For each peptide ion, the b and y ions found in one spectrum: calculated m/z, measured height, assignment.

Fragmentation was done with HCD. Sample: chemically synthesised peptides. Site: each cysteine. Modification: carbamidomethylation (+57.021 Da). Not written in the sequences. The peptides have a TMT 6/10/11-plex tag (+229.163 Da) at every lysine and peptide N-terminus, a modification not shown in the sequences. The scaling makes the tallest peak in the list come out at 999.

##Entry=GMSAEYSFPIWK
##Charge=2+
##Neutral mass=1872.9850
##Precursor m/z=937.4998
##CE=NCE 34
Ion m/z  Abundance  assignment
772.492  999  y4
562.355  799  y2
376.276  649  y1
705.344  529  b5
955.439  430  b7
1102.508  430  b8
868.407  310  b6
418.232  230  b2
505.264  220  b3
576.301  210  b4
919.560  210  y5
287.192  170  b1
1006.592  170  y6
1312.645  160  b10
1169.656  140  y7
1298.698  60  y8
675.439  50  y3
1199.560  40  b9
1369.735  40  y9
1456.767  40  y10
1498.724  30  b11
1587.808  10  y11

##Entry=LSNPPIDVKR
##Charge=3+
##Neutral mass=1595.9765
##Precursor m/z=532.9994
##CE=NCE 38
Ion m/z  Abundance  assignment
316.226  999  y3²⁺
544.329  764  b3
175.119  294  y1
343.254  176  b1
430.286  176  b2
627.872  118  y9²⁺
711.940  118  b9²⁺
966.546  118  b7

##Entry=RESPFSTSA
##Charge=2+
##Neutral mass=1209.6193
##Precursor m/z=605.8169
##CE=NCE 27
Ion m/z  Abundance  assignment
561.293  999  b8²⁺
517.777  519  b7²⁺
177.087  250  y2
467.253  140  b6²⁺
423.737  130  b5²⁺
602.346  110  b3
609.288  110  y6
515.314  100  b2
278.135  90  y3
933.499  80  b6
1034.547  80  b7
386.271  60  b1
696.320  60  y7
846.467  60  b5
365.167  50  y4

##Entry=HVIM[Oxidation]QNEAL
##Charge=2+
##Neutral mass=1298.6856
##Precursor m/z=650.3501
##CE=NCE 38
Ion m/z  Abundance  assignment
466.298  999  b2
579.382  969  b3
367.229  649  b1
363.712  519  b4²⁺
726.417  310  b4
484.763  240  b6²⁺
427.741  190  b5²⁺
549.284  180  b7²⁺
132.102  110  y1
203.139  90  y2
854.476  80  b5
968.518  30  b6
1097.561  10  b7

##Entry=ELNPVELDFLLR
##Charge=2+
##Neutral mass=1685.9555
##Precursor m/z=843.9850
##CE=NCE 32
Ion m/z  Abundance  assignment
548.355  999  y4
586.340  777  b3
1139.615  777  b8
1101.630  666  y9
359.213  444  b1
472.297  444  b2
175.119  333  y1
1215.673  333  y10
1328.757  333  y11
776.466  222  y6
911.504  222  b6
782.461  111  b5
1286.683  111  b9
1399.767  111  b10

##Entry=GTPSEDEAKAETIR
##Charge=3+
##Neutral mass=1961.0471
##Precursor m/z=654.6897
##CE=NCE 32
Ion m/z  Abundance  assignment
573.838  999  y8²⁺
787.915  709  y12²⁺
816.394  509  b6
787.409  500  b11²⁺
894.475  410  b13²⁺
175.119  360  y1
509.316  340  y7²⁺
837.933  310  b12²⁺
631.351  300  y9²⁺
838.439  270  y13²⁺
687.369  250  b9²⁺
388.239  230  b2
389.251  200  y3
701.367  130  b5
945.436  120  b7
722.888  110  b10²⁺
589.330  70  y5
287.192  60  b1
572.324  50  b4
288.203  30  y2
518.293  30  y4
695.872  30  y10²⁺
473.798  20  y6²⁺
739.388  20  y11²⁺
1016.473  20  b8
1146.668  20  y8

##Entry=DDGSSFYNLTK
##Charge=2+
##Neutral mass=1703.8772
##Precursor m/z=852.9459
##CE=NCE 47
Ion m/z  Abundance  assignment
460.224  999  b2
345.197  659  b1
691.310  490  b5
376.276  460  y1
604.278  370  b4
477.323  250  y2
517.246  250  b3
838.378  200  b6
1115.484  80  b8
590.407  70  y3
1001.441  60  b7
704.450  40  y4
867.514  10  y5

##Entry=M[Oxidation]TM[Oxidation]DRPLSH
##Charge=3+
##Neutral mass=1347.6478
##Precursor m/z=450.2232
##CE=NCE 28
Ion m/z  Abundance  assignment
156.077  999  y1
597.296  878  b8²⁺
553.780  182  b7²⁺
243.109  151  y2
305.177  121  y5²⁺
453.246  121  y4
436.208  91  y7²⁺
448.712  61  b5²⁺
486.732  30  y8²⁺
740.316  30  b4

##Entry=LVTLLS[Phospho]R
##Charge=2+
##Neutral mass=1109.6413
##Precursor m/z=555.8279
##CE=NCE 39
Ion m/z  Abundance  assignment
343.254  999  b1
543.370  949  b3
656.454  649  b4
442.323  579  b2
175.119  300  y1
769.539  130  b5

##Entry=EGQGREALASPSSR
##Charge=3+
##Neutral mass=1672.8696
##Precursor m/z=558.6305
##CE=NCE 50
Ion m/z  Abundance  assignment
175.119  999  y1
604.305  549  y6
544.293  519  b3
446.236  480  y4
601.314  480  b4
359.213  420  b1
416.234  390  b2
535.793  370  b8²⁺
479.251  340  b7²⁺
533.268  310  y5
788.426  270  y8
443.733  240  b6²⁺
717.389  240  y7
571.312  230  b9²⁺
379.211  200  b5²⁺
262.151  180  y2
917.469  140  y9
349.183  130  y3
614.828  80  b10²⁺
957.495  80  b7
886.458  70  b6
1070.579  60  b8
223.622  50  y4²⁺
658.339  50  y13²⁺
565.799  20  y11²⁺
663.354  10  b11²⁺

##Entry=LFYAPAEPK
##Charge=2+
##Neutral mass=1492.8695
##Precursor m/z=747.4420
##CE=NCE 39
Ion m/z  Abundance  assignment
473.328  999  y2
343.254  529  b1
490.323  440  b2
653.386  320  b3
770.461  290  y5
724.423  230  b4
376.276  110  y1
602.371  70  y3
841.498  70  y6
1021.556  50  b7
673.408  30  y4
892.513  30  b6
1004.561  20  y7
1151.630  20  y8
385.734  10  y5²⁺

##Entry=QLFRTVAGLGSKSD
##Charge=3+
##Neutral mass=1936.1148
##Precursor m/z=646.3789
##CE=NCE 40
Ion m/z  Abundance  assignment
892.494  999  y7
722.388  931  y5
358.229  561  b1
471.313  438  b2
608.374  410  b9²⁺
963.531  397  y8
618.381  356  b3
120.081  315  immonium F
387.745  315  b4²⁺
578.335  287  y3
665.367  260  y4
551.832  233  b8²⁺
790.454  192  y13²⁺
835.472  164  y6
1062.599  164  y9
523.321  150  b7²⁺
636.885  137  b10²⁺
221.077  123  y2
1163.647  123  y10
733.912  110  y12²⁺
487.803  82  b6²⁺
438.269  68  b5²⁺
134.045  55  y1

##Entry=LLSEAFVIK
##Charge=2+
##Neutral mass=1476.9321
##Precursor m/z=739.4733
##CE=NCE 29
Ion m/z  Abundance  assignment
376.276  999  y1
343.254  899  b1
456.338  799  b2
489.360  709  y2
1022.608  689  y7
1135.692  659  y8
743.450  599  b5
735.497  559  y4
806.534  549  y5
989.587  549  b7
672.413  519  b4
890.518  490  b6
1102.671  470  b8
588.428  440  y3
543.370  320  b3
935.576  260  y6

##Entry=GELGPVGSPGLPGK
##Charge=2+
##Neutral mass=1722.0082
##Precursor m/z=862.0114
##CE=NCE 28
Ion m/z  Abundance  assignment
530.350  999  y3
797.508  579  y6
1193.673  430  b11
926.514  390  b8
1194.704  330  y11
529.318  250  b3
586.340  240  b4
941.562  240  y8
782.461  230  b6
416.234  190  b2
839.482  120  b7
1137.683  120  y10
884.540  90  y7
376.276  80  y1
1307.788  80  y12
1080.589  70  b10
643.434  40  y4
287.192  30  b1
597.856  30  y11²⁺
569.345  20  y10²⁺
654.398  20  y12²⁺
683.393  20  b5
700.456  20  y5
1040.630  20  y9
1347.747  20  b13